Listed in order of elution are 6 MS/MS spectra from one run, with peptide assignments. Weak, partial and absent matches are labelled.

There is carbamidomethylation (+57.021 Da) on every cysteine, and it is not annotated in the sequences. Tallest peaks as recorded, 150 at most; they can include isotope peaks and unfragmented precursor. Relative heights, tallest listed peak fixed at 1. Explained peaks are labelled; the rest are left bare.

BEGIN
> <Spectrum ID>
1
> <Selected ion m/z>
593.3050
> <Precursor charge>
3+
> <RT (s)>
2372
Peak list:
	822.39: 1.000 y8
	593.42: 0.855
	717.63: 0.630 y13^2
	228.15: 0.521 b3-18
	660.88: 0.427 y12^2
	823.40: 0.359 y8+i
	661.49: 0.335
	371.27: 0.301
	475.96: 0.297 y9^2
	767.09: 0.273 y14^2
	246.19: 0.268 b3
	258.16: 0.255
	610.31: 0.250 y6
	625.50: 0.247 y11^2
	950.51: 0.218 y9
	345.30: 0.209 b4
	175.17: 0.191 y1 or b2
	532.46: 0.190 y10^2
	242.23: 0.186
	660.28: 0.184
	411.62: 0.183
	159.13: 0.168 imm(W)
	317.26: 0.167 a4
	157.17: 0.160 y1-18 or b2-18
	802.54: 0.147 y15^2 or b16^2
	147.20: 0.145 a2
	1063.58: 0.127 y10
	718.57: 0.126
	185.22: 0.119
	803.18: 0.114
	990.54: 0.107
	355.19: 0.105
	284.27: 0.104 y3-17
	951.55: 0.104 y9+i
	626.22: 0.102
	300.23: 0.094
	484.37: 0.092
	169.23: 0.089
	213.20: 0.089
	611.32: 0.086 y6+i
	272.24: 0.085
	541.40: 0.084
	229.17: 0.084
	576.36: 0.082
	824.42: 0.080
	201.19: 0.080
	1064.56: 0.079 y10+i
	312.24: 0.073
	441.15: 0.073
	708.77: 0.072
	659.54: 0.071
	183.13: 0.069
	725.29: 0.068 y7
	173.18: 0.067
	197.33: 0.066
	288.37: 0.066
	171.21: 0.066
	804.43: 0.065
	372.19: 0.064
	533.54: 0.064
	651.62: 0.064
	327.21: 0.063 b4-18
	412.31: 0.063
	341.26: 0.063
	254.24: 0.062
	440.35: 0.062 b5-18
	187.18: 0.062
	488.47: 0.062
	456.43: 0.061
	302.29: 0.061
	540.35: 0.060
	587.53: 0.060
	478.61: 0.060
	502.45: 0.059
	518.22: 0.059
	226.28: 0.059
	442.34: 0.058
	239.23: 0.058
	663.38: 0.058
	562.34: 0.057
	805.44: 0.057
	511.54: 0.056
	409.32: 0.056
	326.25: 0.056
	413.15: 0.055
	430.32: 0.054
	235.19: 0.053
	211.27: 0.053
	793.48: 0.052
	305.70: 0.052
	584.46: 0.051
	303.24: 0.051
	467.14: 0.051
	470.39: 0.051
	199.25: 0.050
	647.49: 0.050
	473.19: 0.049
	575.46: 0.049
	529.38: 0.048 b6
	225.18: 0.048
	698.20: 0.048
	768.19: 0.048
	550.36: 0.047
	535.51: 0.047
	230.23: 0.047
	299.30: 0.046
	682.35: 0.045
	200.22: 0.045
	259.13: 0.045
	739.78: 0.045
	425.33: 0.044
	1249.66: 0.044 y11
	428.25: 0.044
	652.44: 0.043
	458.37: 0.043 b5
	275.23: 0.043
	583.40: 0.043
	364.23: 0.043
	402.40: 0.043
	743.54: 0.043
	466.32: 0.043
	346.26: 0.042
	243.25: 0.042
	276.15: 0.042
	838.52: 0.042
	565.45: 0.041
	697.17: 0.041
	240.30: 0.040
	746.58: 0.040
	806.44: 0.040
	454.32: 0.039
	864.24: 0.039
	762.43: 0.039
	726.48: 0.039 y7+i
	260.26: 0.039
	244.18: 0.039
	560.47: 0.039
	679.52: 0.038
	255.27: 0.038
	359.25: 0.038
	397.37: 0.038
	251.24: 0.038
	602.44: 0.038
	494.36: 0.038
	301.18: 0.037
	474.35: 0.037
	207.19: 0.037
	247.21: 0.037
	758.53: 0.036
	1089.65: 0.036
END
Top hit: SSAVLAWLKPDHDGGS(-18.01)R
ID confidence: 40%
Alternatives: SSAVLAWLKPDHD(-18.01)GGSR 35%

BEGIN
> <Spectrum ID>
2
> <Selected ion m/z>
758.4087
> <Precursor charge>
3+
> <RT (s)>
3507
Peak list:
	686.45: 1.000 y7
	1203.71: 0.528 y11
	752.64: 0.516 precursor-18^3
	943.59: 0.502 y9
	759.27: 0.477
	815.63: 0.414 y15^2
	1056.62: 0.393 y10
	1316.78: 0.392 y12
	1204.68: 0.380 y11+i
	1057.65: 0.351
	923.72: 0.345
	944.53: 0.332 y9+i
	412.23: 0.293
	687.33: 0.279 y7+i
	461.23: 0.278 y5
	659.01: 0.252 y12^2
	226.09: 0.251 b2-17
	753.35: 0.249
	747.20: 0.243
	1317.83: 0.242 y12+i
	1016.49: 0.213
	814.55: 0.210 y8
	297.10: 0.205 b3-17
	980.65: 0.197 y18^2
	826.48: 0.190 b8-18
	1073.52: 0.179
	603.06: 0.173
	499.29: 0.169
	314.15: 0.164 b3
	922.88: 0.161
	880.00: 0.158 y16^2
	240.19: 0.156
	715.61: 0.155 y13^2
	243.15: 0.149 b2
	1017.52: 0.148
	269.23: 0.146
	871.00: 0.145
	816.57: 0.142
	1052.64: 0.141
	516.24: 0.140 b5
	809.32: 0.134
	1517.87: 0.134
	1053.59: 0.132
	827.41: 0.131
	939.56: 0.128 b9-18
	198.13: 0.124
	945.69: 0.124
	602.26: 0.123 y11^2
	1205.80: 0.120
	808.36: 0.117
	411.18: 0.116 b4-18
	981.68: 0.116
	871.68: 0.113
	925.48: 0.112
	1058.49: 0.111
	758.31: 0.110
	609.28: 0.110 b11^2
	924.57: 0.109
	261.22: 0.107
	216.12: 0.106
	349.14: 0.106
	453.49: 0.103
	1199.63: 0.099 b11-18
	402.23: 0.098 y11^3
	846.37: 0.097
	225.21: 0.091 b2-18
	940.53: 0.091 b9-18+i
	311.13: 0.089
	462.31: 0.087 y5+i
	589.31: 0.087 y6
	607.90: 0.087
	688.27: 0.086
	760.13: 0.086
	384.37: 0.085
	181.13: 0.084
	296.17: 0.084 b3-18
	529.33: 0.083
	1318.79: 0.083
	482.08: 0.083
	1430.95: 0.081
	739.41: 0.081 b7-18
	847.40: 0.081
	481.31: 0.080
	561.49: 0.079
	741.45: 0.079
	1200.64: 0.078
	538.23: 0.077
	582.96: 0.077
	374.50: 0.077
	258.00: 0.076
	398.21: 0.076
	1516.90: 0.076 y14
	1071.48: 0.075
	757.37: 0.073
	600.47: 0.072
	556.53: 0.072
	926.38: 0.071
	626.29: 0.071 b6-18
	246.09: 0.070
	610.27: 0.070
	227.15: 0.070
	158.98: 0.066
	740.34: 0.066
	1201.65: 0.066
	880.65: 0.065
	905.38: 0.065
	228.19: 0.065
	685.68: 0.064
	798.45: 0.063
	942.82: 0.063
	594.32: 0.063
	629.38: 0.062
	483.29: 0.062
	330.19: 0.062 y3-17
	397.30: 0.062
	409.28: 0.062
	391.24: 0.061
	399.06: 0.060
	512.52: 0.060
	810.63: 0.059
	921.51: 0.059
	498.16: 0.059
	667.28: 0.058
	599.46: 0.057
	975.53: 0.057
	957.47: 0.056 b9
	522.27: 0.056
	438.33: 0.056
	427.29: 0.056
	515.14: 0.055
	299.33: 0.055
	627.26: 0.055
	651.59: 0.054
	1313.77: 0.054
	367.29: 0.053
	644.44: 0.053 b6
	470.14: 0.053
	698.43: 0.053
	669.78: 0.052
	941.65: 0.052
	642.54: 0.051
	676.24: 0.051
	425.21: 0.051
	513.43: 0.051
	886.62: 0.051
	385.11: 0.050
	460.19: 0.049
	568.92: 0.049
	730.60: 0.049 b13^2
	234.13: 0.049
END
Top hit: QNAN(+0.98)SQLSILFIEKPQGGTVK
ID confidence: 95%
PTMs: deamidation on N4; Molecular formula: C100H165N27O33; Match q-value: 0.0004

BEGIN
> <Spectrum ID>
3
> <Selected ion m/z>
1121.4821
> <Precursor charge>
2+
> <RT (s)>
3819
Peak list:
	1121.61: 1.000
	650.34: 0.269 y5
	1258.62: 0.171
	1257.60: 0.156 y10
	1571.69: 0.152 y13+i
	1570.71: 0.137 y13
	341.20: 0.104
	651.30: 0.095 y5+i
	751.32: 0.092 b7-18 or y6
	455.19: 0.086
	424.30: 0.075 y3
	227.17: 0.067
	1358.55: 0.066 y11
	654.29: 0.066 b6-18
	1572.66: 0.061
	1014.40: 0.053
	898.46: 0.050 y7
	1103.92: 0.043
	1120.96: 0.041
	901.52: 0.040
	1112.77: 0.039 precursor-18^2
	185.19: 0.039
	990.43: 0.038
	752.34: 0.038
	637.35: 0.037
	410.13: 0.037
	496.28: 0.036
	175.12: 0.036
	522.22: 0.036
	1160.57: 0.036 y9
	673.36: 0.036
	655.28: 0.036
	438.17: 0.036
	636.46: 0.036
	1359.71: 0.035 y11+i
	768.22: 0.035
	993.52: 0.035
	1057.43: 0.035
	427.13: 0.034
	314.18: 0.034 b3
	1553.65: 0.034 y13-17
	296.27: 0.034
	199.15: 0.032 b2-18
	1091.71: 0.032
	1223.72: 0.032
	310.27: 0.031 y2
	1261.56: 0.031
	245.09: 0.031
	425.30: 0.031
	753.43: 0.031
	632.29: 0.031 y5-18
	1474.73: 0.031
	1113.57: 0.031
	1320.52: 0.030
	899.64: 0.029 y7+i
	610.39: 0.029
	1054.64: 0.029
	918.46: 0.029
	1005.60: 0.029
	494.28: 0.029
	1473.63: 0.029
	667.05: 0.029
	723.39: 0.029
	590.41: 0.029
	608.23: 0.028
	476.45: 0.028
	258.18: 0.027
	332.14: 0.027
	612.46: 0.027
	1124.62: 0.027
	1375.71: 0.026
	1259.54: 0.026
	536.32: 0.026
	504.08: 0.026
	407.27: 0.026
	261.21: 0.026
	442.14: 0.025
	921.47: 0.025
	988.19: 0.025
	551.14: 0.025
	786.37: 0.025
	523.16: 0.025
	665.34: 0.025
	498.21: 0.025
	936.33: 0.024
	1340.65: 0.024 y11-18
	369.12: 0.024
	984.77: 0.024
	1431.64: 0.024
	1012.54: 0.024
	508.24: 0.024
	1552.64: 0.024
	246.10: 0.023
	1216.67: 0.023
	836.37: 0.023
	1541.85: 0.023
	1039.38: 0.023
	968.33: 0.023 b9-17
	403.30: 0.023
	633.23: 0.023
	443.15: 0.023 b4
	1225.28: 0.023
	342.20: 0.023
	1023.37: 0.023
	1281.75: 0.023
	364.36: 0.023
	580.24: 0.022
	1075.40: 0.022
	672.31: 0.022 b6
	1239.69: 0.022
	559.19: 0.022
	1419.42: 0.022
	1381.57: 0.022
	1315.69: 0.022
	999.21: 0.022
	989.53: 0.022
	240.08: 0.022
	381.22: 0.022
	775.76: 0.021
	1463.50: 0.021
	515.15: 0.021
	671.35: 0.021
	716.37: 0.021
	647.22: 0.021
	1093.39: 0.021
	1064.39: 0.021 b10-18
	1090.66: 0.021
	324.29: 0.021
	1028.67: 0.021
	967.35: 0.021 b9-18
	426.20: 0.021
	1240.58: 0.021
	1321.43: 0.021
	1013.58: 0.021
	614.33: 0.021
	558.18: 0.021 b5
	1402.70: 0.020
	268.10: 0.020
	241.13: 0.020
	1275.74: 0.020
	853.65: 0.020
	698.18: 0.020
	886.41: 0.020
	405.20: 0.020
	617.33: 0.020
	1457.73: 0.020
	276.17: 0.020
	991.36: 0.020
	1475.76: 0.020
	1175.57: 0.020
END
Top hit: DTPEN(+0.98)NPDTPFDFTPENYK
ID confidence: 50%
Alternatives: DTPENN(+0.98)PDTPFDFTPENYK 30%; DTPENNPDTPFDFTPENYK isolated at M+1 20%

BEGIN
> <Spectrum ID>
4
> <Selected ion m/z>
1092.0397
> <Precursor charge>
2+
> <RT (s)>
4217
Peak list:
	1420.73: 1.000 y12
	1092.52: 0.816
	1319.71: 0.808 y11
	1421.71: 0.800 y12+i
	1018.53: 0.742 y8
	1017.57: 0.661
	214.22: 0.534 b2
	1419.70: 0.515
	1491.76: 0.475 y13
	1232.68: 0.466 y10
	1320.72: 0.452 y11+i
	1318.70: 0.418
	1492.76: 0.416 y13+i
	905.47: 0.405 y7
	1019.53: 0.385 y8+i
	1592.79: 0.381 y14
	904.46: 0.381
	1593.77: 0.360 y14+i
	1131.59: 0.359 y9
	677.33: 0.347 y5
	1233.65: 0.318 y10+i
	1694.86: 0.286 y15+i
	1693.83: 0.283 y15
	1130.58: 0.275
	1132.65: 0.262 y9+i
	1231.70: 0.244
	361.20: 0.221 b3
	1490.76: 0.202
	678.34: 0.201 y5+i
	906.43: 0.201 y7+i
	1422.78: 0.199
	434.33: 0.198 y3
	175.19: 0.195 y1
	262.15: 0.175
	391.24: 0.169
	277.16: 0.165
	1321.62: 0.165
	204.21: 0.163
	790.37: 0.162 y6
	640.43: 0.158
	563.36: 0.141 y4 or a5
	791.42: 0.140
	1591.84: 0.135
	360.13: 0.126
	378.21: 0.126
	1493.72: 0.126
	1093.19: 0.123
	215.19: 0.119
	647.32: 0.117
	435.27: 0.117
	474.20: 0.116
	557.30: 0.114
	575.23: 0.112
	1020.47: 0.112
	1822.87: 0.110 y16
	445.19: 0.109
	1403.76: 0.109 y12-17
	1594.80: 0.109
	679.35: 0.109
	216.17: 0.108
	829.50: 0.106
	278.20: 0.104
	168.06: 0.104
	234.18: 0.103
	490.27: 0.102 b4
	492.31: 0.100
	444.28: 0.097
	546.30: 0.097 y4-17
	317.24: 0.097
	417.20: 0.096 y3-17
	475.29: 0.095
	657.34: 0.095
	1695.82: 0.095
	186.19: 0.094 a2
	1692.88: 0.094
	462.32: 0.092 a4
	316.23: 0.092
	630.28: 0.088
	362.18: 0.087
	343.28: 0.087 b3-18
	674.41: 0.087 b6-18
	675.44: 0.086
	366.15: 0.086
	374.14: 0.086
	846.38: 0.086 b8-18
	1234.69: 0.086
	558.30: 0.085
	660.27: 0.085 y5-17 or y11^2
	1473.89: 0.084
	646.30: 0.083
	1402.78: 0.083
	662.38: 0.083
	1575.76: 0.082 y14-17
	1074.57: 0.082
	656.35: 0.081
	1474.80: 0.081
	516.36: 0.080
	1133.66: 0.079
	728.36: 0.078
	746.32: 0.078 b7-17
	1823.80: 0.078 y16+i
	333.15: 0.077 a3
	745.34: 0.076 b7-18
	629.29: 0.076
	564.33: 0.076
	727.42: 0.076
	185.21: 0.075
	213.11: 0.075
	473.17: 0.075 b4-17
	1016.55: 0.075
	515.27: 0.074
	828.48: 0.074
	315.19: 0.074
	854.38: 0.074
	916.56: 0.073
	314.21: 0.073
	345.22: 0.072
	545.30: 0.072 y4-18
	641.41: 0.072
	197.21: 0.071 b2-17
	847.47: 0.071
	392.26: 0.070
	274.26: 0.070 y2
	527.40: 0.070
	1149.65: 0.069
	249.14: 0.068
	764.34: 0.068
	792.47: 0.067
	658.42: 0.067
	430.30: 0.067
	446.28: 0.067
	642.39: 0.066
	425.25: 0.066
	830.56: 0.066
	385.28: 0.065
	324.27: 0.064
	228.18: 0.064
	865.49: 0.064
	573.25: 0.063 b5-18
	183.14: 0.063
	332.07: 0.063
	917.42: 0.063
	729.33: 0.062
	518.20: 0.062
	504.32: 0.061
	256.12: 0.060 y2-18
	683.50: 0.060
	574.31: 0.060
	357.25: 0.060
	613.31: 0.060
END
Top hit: VNFETTATSTILN(+0.98)INECVR
ID confidence: 50%
Alternatives: VNFETTATSTILNIN(+0.98)ECVR 40%

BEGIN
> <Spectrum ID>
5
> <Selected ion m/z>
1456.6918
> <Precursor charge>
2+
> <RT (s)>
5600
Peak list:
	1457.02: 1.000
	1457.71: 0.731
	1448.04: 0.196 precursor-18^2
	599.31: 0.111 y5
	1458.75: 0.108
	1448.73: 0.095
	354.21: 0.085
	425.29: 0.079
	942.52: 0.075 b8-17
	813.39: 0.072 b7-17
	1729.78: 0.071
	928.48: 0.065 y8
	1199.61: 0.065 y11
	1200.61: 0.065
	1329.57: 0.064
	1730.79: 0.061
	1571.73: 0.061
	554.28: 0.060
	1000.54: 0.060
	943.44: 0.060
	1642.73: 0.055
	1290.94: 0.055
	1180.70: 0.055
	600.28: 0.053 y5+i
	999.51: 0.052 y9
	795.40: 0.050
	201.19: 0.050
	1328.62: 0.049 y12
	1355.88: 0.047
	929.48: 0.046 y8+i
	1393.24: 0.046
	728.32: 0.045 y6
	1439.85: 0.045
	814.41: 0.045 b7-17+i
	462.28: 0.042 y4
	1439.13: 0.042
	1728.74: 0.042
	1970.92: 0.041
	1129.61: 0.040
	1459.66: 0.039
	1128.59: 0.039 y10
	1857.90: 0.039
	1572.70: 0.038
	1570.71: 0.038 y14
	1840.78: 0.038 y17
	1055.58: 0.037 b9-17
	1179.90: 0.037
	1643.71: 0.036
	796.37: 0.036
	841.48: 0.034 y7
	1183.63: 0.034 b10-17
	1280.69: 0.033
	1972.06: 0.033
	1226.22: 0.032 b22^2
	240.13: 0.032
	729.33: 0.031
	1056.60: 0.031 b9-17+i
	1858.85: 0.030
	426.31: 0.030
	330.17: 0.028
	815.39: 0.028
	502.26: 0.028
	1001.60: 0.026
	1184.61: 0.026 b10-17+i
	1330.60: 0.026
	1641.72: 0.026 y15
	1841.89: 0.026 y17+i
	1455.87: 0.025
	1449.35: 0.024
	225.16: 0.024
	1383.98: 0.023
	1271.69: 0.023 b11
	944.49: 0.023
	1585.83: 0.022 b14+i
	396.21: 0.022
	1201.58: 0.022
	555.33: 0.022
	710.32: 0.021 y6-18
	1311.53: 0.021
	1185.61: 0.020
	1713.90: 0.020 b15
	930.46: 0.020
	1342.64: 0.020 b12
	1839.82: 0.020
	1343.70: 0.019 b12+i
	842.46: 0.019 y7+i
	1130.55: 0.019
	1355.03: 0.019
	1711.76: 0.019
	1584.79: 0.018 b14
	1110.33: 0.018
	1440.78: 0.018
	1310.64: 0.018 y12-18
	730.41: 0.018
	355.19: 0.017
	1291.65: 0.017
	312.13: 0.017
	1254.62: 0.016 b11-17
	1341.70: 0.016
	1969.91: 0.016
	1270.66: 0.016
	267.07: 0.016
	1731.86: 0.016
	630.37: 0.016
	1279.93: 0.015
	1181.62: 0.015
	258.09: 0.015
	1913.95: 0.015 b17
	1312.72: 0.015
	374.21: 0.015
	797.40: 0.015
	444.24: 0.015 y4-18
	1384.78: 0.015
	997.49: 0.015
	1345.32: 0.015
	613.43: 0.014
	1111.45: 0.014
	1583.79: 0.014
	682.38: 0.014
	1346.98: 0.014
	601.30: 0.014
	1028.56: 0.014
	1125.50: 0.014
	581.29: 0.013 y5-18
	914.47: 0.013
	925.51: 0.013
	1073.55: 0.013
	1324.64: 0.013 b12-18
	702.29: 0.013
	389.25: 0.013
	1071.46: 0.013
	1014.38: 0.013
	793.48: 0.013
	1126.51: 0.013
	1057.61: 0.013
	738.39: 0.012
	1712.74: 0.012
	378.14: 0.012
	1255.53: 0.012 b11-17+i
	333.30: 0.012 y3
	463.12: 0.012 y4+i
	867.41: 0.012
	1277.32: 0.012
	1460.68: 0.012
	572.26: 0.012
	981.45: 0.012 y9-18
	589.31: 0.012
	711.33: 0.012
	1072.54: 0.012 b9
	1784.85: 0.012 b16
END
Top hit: QVEQ(+0.98)EKSELQAALEEAEASLEHEEGK
ID confidence: 80%
Alternatives: Q(+0.98)VEQEKSELQAALEEAEASLEHEEGK 10%

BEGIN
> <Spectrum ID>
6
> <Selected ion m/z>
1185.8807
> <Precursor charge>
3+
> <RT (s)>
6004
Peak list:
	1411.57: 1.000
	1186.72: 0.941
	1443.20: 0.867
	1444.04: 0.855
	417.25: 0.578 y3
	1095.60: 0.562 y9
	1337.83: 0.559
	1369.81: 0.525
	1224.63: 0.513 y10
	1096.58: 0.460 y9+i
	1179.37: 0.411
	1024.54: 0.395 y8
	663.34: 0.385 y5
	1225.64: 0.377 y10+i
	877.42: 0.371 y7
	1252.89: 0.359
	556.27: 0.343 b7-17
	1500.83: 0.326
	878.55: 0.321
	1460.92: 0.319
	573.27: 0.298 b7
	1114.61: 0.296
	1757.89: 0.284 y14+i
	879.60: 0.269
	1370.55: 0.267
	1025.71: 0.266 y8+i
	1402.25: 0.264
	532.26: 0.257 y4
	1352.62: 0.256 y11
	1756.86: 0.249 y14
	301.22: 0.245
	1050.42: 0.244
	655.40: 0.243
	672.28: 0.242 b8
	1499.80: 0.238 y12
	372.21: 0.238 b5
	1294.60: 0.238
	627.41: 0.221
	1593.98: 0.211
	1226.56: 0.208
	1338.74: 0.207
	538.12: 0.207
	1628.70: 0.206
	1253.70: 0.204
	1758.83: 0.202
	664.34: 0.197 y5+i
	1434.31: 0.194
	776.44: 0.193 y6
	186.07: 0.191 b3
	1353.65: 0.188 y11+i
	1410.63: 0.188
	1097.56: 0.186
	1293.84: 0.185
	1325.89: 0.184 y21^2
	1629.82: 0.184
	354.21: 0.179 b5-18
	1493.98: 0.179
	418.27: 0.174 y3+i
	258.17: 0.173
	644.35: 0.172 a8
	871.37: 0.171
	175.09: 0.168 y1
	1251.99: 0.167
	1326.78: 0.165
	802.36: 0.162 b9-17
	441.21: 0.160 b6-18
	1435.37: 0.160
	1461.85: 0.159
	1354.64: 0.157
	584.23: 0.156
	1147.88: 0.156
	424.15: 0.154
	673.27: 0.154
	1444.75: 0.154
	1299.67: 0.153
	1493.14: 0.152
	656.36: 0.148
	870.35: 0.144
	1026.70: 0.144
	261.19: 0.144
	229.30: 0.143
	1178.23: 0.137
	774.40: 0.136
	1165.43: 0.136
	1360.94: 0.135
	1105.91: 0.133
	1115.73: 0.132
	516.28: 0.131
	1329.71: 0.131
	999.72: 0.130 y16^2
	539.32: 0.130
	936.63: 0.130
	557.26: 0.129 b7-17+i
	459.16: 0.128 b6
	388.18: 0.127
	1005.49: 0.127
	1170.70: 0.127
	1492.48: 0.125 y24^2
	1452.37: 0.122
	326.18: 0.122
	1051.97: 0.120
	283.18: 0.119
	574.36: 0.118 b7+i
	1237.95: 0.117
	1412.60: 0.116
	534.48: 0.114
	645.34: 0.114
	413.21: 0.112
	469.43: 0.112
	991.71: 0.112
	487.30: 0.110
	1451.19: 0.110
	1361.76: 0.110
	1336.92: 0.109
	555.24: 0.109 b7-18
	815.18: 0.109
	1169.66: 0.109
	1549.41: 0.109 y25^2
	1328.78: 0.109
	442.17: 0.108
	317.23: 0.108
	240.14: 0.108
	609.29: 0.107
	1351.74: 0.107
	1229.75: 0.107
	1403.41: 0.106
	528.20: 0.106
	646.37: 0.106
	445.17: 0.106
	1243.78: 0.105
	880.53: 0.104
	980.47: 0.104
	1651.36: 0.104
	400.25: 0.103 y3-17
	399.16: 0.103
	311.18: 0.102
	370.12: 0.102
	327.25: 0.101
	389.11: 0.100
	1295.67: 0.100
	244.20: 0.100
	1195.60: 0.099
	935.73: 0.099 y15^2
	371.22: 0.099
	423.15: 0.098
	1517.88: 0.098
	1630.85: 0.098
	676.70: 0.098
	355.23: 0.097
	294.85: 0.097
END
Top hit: AGGAN(+0.98)SNVFSM(+15.99)FEQTQIQEFKEAFTIMDQNR
ID confidence: 80%

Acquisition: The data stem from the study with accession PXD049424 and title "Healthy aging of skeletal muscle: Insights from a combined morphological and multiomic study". The sample comes from Homo sapiens. Label-free proteomic profiling of healthy human skeletal muscle biopsies from two groups, to describe molecular differences in muscle under physiological conditions. The proteomes of the two groups were compared as part of a combined morphological, transcriptomic and proteomic study. Conditions of this sample: material: skeletal muscle biopsy; clinical group: healthy (no neuromuscular disorder); extract: whole tissue protein lysate, tryptic digest. The peptides come from proteins digested with trypsin. The instrument in this experiment was Orbitrap Fusion Lumos; ions were fragmented by HCD. Fragments were measured at unit resolution, so match them within 0.5 m/z.